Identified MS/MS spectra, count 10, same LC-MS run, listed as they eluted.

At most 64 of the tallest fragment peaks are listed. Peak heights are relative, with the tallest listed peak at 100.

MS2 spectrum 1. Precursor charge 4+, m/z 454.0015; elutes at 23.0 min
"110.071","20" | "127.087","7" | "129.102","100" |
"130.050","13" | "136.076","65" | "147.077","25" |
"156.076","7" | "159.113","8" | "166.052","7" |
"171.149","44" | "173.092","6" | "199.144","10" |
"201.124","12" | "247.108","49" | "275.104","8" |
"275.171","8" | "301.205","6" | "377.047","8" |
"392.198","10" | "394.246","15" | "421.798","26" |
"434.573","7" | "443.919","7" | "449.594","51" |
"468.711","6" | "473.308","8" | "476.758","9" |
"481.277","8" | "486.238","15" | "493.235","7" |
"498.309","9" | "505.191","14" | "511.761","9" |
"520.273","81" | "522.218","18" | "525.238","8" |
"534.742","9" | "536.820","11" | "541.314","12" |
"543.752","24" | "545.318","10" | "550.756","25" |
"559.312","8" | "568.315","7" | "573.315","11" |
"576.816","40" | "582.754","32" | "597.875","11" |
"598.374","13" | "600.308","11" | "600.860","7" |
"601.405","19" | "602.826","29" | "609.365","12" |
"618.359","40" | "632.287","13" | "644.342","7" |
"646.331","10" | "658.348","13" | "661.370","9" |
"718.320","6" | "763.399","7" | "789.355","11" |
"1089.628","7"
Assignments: 110.071 immonium H, 130.050 y1-NH3+, 136.076 immonium Y, 147.077 y1+, 476.758 y7++, 481.277 b4-NH3+, 498.309 b4+, 511.761 y8-NH3++, 520.273 y8++, 576.816 y9++, 644.342 b5-NH3+, 658.348 y10++, 661.370 b5+
Interpretation: KIQQYISHRNIREQ - 0.90
Calculated mass: 1811.9755 Da | Order taken from the database: K1-Q4, H8-E13

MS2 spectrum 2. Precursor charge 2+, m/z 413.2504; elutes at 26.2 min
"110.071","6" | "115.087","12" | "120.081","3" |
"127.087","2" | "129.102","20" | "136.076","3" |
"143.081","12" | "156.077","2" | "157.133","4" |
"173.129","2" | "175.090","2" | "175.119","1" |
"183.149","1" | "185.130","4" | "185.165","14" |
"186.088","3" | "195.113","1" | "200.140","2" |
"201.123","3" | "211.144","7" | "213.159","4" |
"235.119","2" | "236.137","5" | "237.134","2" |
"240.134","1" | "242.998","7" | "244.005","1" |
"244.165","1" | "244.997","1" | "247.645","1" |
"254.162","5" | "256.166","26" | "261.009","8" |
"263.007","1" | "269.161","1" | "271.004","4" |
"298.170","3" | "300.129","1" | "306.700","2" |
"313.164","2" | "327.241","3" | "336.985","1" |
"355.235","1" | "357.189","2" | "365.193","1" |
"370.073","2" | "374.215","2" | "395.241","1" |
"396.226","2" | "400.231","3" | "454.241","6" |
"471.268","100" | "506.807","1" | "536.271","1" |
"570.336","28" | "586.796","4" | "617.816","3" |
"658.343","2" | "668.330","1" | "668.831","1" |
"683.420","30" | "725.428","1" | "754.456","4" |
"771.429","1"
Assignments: 115.087 a2+, 143.081 b2+, 157.133 internal-AL-CO, 185.130 internal-AL, 185.165 internal-LV-CO, 213.159 internal-LV, 236.137 y4++, 254.162 internal-PR, 256.166 b3+, 327.241 a4+, 355.235 b4+, 357.189 y3-NH3+, 374.215 y3+, 454.241 y4-NH3+, 471.268 y4+, 570.336 y5+, 683.420 y6+, 754.456 y7+
Interpretation: AALVPRQA - 0.99
Calculated mass: 824.4868 Da | Order taken from the database: R6-A8

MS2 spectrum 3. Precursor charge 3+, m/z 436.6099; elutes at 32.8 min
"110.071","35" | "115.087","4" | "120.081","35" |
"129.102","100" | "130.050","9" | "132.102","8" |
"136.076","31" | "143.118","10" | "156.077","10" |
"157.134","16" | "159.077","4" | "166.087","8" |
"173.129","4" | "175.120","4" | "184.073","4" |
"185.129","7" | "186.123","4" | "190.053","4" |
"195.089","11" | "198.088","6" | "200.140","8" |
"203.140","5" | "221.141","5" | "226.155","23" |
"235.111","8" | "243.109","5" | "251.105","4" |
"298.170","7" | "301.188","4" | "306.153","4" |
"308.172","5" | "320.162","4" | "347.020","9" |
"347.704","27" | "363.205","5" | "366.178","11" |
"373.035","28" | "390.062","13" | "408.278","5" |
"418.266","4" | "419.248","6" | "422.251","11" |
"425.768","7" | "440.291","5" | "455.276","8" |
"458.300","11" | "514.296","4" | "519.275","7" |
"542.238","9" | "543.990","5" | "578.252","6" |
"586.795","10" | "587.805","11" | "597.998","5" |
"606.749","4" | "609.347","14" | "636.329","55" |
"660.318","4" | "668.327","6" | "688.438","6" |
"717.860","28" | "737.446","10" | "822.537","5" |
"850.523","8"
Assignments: 132.102 y1+, 157.134 a2+, 185.129 b2+, 221.141 y4-NH3++, 425.768 b8++, 440.291 y4-H2O+, 455.276 b4+, 458.300 y4+, 609.347 b6+, 737.446 b7+, 822.537 a8+, 850.523 b8+
Interpretation: ALRNPGKIPKTL - 0.90
Calculated mass: 1306.8085 Da | Order taken from the database: A1-L2, R3-N4, P5-G6, P9-T11

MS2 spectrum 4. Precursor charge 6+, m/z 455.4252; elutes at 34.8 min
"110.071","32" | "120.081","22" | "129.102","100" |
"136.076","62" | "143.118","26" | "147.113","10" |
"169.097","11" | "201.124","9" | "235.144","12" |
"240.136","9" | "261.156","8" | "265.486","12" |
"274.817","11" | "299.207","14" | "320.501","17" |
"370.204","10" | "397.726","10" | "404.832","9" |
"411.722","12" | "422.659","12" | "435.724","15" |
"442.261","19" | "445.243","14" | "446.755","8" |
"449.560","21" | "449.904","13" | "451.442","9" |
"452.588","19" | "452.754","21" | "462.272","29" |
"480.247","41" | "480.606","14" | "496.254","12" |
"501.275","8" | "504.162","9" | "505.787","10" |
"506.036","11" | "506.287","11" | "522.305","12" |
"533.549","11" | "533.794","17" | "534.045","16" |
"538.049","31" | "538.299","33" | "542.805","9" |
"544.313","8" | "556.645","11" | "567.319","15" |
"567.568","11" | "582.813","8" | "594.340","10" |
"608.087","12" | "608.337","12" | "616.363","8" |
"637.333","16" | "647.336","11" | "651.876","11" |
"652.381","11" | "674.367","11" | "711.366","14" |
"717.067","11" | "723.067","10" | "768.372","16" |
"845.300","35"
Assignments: 110.071 immonium H, 129.102 y1-H2O+, 136.076 immonium Y, 147.113 y1+, 169.097 b2-NH3+, 261.156 y2+, 299.207 b3+, 445.243 b4-NH3+, 452.588 prec-NH3^6, 452.754 prec-NH3^6 isotope, 462.272 b4+, 480.606 y12+++, 544.313 b5-NH3+, 556.645 y14+++, 594.340 y15+++, 616.363 y10++, 651.876 y11++, 652.381 y11++ isotope, 723.067 y18+++
Interpretation: KGLYVEEKIVEHAEKQRTLSKNK - 0.90
Calculated mass: 2726.5079 Da | Order taken from the database: K1-L3, E6-K8, V10-E11, E14-K21
Probably co-isolated: KETHVMDYRAL [z=3] - 496.254 b4+, 522.305 y4+, 637.333 y5+, 768.372 y6+

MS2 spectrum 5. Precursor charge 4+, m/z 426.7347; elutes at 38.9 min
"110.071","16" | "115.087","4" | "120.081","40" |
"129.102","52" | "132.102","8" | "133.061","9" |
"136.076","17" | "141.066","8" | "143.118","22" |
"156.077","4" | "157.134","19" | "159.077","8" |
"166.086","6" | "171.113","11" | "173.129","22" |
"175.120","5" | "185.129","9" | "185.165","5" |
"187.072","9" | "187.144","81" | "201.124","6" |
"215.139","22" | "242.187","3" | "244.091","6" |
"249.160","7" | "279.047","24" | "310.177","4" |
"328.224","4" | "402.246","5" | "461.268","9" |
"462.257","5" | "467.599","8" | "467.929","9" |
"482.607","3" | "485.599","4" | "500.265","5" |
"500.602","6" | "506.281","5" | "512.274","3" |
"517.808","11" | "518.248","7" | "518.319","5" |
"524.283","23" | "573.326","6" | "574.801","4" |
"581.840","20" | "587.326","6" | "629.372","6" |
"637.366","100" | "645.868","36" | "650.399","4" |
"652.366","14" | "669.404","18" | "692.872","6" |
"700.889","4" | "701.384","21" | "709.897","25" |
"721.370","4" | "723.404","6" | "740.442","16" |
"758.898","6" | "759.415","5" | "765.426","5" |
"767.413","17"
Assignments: 120.081 immonium F, 143.118 a2+, 171.113 b2+, 461.268 y7++, 517.808 y8++, 573.326 y9-NH3++, 581.840 y9++, 645.868 y10++, 650.399 y5+, 700.889 y11-H2O++, 701.384 y11-NH3++, 709.897 y11++, 721.370 b12-NH3++, 758.898 y12-NH3++, 765.426 y6+, 767.413 y12++
Interpretation: VADQQQLRDTFRKV - 0.99
Calculated mass: 1702.9115 Da | Order taken from the database: V1-A2, T10-V14

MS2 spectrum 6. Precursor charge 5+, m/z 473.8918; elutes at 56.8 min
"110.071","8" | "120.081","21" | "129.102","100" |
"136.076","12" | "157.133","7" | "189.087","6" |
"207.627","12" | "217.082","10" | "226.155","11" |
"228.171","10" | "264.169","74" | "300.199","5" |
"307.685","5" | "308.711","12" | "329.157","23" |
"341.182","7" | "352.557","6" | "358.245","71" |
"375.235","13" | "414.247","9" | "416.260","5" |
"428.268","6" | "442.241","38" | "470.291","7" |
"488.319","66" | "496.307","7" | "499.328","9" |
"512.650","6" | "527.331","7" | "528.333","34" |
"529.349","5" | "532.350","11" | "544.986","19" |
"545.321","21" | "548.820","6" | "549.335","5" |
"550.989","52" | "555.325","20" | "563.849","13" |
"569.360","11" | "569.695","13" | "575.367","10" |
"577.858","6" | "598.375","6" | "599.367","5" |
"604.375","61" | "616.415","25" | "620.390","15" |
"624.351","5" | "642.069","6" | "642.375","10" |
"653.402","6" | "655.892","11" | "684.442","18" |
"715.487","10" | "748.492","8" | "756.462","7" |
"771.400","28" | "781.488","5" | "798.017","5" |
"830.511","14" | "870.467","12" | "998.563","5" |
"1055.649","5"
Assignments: 189.087 internal-SE-CO, 217.082 internal-SE, 226.155 internal-PK, 228.171 internal-VK, 300.199 y5-NH3++, 308.711 y5++, 329.157 b3+, 341.182 internal-PKD, 352.557 y9+++, 358.245 y6++, 375.235 y3+, 414.247 a4+, 442.241 b4+, 470.291 prec-H2O^5, 488.319 y4+, 499.328 y13+++, 512.650 b14+++, 527.331 a5+, 528.333 y9++, 532.350 y14+++, 550.989 b15+++, 555.325 b5+, 563.849 y10++, 575.367 y15+++, 604.375 y16+++, 616.415 y5+, 620.390 y11++, 624.351 b6-H2O+, 642.069 y17+++, 655.892 b12++, 684.442 y12++, 715.487 y6+, 748.492 y13++, 771.400 b7+, 798.017 y14++, 830.511 y7+, 870.467 b8+, 998.563 b9+, 1055.649 y9+
Interpretation: GDRLLSEVKKLAPKDVKIRIS - 0.99
Calculated mass: 2364.4217 Da | Order taken from the database: G1-R3, P13-K14, R19-S21

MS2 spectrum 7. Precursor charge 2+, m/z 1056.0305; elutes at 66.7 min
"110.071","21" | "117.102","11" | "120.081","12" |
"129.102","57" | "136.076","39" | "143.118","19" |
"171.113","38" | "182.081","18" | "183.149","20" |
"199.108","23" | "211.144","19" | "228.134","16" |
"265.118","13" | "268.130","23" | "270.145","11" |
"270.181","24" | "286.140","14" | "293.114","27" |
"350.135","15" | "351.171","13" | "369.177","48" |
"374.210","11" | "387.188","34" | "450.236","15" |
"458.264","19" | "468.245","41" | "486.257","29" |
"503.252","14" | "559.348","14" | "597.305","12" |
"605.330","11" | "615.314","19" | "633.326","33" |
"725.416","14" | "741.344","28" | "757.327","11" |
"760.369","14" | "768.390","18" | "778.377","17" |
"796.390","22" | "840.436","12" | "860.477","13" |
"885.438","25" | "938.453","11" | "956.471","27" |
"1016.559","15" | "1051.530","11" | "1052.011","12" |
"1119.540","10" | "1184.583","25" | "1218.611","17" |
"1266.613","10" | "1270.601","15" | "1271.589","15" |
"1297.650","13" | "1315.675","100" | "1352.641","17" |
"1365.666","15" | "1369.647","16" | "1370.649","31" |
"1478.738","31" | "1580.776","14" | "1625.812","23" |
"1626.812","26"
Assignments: 120.081 immonium F, 136.076 immonium Y, 171.113 a2+, 199.108 b2+, 228.134 internal-GVA, 268.130 b3-H2O+, 286.140 b3+, 369.177 b4-H2O+, 387.188 b4+, 458.264 a5+, 468.245 b5-H2O+, 486.257 b5+, 559.348 y5+, 605.330 a6+, 615.314 b6-H2O+, 633.326 b6+, 768.390 a7+, 778.377 b7-H2O+, 796.390 b7+, 860.477 y8+, 1016.559 y10+, 1315.675 y13+, 1478.738 y14+, 1625.812 y15+, 1626.812 y15+ isotope
Interpretation: PTSTVFYPSDGVATEKAVEL - 0.99
Calculated mass: 2110.0470 Da | Order taken from the database: P1-T2, P8-D10, G11-V12, A13-E15, K16-L20

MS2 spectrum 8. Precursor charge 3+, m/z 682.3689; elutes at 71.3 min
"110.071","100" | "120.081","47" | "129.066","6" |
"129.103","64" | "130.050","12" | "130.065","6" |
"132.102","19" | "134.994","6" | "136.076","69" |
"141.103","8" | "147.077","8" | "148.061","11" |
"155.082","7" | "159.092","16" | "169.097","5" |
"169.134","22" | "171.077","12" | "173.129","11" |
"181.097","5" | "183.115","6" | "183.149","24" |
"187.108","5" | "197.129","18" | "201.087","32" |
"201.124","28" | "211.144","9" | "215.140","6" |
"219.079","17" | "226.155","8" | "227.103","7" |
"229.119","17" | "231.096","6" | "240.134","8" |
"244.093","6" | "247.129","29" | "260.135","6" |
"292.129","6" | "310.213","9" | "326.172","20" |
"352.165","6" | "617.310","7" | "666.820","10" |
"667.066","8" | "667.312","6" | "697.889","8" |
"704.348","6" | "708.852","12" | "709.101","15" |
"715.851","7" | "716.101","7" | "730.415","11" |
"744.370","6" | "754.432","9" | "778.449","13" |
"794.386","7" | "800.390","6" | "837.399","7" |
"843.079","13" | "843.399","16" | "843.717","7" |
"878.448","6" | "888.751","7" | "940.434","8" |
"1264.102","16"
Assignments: 132.102 y1+, 136.076 immonium Y, 183.149 a2+, 211.144 b2+, 229.119 y2-H2O+, 247.129 y2+, 326.172 b3+, 697.889 b12++, 730.415 internal-PKYDLL, 754.432 b13++, 778.449 b7+
Interpretation: PIDPKNIPKYDLLYQDI - 0.90
Calculated mass: 2044.0881 Da | Order taken from the database: P1-I2, P4-I7, P8-L12, Y14-Q15

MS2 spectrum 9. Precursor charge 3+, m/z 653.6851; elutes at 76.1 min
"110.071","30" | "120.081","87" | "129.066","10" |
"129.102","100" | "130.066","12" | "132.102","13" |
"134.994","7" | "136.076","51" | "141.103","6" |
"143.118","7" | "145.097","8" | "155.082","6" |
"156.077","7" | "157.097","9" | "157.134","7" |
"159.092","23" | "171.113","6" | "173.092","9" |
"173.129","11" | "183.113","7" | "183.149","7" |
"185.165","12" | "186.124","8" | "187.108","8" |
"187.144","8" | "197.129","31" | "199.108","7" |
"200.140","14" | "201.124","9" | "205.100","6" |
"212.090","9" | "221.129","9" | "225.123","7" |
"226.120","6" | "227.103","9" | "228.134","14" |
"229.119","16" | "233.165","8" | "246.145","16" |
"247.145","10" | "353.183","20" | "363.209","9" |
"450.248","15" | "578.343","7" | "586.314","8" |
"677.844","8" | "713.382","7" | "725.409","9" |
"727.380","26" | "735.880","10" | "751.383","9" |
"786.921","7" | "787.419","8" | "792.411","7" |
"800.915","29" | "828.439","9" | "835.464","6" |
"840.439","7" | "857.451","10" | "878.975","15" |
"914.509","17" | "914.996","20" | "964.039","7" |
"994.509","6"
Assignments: 120.081 immonium F, 132.102 y1+, 226.120 b2-H2O+, 227.103 b2-NH3+, 228.134 y2-H2O+, 229.119 y2-NH3+, 246.145 y2+, 677.844 b11++, 727.380 b12++, 800.915 b13++, 857.451 b14++
Interpretation: KDFFQKMKETAVFINI - 0.90
Calculated mass: 1958.0336 Da | Order taken from the database: K1-A11

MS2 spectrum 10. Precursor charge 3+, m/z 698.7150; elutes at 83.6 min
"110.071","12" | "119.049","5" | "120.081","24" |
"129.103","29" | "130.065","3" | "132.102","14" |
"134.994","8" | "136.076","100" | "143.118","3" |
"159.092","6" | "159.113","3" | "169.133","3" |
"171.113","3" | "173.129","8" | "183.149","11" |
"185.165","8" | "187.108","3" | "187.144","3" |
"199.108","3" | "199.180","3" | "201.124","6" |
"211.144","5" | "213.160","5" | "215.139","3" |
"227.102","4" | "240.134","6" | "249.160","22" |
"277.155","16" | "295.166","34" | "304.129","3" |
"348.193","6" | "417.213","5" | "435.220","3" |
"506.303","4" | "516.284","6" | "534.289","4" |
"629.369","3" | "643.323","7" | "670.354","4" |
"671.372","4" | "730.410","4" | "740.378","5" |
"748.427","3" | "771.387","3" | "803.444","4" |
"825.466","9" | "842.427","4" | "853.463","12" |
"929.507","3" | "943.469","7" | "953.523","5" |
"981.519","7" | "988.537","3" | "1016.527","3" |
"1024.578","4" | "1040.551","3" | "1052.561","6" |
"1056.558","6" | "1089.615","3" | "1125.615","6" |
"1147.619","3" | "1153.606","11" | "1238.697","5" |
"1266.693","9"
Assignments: 132.102 y1+, 136.076 immonium Y, 159.113 internal-SV-CO, 183.149 internal-PI-CO, 185.165 internal-VL-CO, 187.108 internal-SV, 187.144 internal-LT-CO, 199.108 internal-EP-CO, 211.144 internal-PI, 213.160 internal-VL, 215.139 internal-LT, 227.102 internal-EP, 249.160 a2+, 277.155 b2+, 295.166 y2+, 348.193 b3+, 417.213 b4-H2O+, 435.220 b4+, 516.284 b5-H2O+, 534.289 b5+, 629.369 b6-H2O+, 643.323 internal-PRLM(ox)E, 730.410 b7-H2O+, 740.378 internal-PRLM(ox)EP, 748.427 b7+, 929.507 b9-H2O+, 1147.619 y9+
Interpretation: LYASVLTAQPRLM(ox)EPIYL - 0.90
Calculated mass: 2093.1231 Da | Order taken from the database: L1-Y2, L6-T7, A8-Q9, P10-I16

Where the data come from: The study covers Escherichia coli and Homo sapiens. The study asks whether proteasome-derived peptides act as antimicrobial defense peptides and how proteasome composition changes during bacterial infection. A549 lung epithelial cells were infected with Salmonella enterica for 1 or 4 hours in triplicate and analysed by whole-cell shotgun proteomics, peptidomics of proteasome-derived peptides (MAPP) and proteasome pull-down proteomics. Recorded for this sample: strain: A549; material: cells. No protease step here; the peptides were measured undigested. Acquisition details: instrument Orbitrap Exploris 480, fragmentation HCD.